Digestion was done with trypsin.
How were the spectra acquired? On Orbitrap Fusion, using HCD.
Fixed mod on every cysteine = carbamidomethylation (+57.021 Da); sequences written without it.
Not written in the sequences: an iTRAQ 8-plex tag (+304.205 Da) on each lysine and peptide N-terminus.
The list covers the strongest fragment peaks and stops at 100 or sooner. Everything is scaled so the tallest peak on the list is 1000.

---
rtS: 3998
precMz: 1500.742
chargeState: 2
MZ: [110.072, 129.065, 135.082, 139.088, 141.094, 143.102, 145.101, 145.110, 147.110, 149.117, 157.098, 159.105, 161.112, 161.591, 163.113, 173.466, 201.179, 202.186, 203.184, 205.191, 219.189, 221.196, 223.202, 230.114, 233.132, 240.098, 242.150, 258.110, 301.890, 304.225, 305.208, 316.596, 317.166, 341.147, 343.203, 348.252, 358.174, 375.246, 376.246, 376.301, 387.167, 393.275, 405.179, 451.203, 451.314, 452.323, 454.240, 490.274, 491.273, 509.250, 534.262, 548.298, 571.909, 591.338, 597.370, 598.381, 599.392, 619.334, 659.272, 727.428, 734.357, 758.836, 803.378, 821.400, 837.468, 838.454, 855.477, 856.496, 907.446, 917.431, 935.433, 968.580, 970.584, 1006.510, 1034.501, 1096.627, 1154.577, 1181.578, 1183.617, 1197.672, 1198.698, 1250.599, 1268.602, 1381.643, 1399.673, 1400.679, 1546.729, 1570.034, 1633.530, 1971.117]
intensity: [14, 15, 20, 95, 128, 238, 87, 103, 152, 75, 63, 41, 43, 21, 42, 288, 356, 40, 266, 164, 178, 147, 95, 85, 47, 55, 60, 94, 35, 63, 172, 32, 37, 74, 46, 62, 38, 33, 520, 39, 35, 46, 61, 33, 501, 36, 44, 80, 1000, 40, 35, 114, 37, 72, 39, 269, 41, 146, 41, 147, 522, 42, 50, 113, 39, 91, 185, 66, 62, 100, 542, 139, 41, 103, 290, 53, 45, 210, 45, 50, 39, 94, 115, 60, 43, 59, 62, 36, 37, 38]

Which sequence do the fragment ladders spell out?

The precursor appears at m/z 1500.742 with charge 2+; its neutral mass is 2999.469 Da.

y series, C-terminal residue first, counted from water plus a proton (19.018):
y1 451.314: +432.296 = K(+304.21)
y2 598.381: +147.067 = F
y3 727.428: +129.047 = E
y4 855.477: +128.049 = Q
y5 968.580: +113.103 = L/I
y6 1096.627: +128.047 = Q
y7 1197.672: +101.045 = T
From the final y ion to the full peptide (MH+): 1802.80 = unidentified residues

From the N-terminus, the b series, with one proton (1.007) as its origin:
b1 376.246: +375.239 = A with the terminal +304.21
b2 491.273: +115.027 = D
b3 548.298: +57.025 = G
b4 619.334: +71.036 = A
b5 734.357: +115.023 = a mass that would fit D
b6 821.400: +87.043 = S
b7 935.433: +114.033 = N
b8 1034.501: +99.068 = V
b9 1181.578: +147.077 = F
b10 1268.602: +87.024 = S
b12 1546.729: +278.127 = a gap (could be F + M, in either order)

Joining the ladders at b 1546.729 and y 1197.672: 257.08 = a gap (could be C(+57.02) + P, or E + Q, in either order)

The steps fix ADGA[115.023 Da]SNVFS[278.127 Da][257.08 Da]TQLQEFK, where a mass stands for residues that they leave open. Any L could be I.

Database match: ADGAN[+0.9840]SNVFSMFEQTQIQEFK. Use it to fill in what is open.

115.023: N[+0.9840], 115.027 by calculation
278.127: MF, 278.109 by calculation
257.08: EQ, 257.101 by calculation
Calculated mass 2999.480 Da; observed 2999.469 Da.

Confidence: 99%
Fragment assignments: b2+ at 491.27; b7+ at 935.43; b5+ at 734.36; b1+ at 376.25; y1+ at 451.31; b8+ at 1034.50; y2+ at 598.38; b9+ at 1181.58; y4+ at 855.48; y3+ at 727.43; b4+ at 619.33; y5+ at 968.58; b10+ at 1268.60; b3+ at 548.30; b6+ at 821.40; a8+ at 1006.51; b7-H2O+ at 917.43; b10-H2O+ at 1250.60; y4-NH3+ at 838.45; internal-QT at 230.11; a4+ at 591.34; b12+ at 1546.73; a1+ at 348.25; internal-FEQ at 405.18; internal-QI at 242.15; b11-H2O+ at 1381.64; b11+ 13C at 1400.68; y6+ at 1096.63; b6-H2O+ at 803.38; y7+ at 1197.67; b11+ at 1399.67; y4-H2O+ at 837.47; internal-QTQ at 358.17; internal-FEQ-H2O at 387.17; internal-GA at 129.07